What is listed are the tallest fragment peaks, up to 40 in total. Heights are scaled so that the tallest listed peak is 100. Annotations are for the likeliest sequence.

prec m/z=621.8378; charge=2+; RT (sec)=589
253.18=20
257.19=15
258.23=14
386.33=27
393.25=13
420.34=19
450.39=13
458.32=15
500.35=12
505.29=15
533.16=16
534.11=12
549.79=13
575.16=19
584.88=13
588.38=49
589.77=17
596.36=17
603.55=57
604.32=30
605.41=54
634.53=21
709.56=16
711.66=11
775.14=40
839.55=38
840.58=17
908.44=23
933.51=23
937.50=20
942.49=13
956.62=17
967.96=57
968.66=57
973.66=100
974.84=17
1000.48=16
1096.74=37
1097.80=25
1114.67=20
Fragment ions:
ion	m/z
y4	533.16
y8	973.66
b7	839.55
b8	968.66
b9	1096.74
y2-H2O	257.19
y3-H2O	386.33
y8-NH3	956.62
b2-NH3	253.18
b4-H2O	450.39
b7 13C	840.58
y8 13C	974.84
b9 13C	1097.80
Top candidate: LRPTLQ(deam)EEQK
Posterior probability: 70%
Other possibilities: none of these - 30%

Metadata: Sampled organism(s): Rattus norvegicus. The sample: strain: CHO; material: cells; genotype: stable expression of RNG140-GFP; treatment: anti-GFP immunoprecipitation; extract: immunoprecipitate, in-gel trypsin digest. The sample was digested using trypsin. Spectrometer: LTQ Orbitrap Elite. Expect fragment mass errors of up to 0.5 m/z.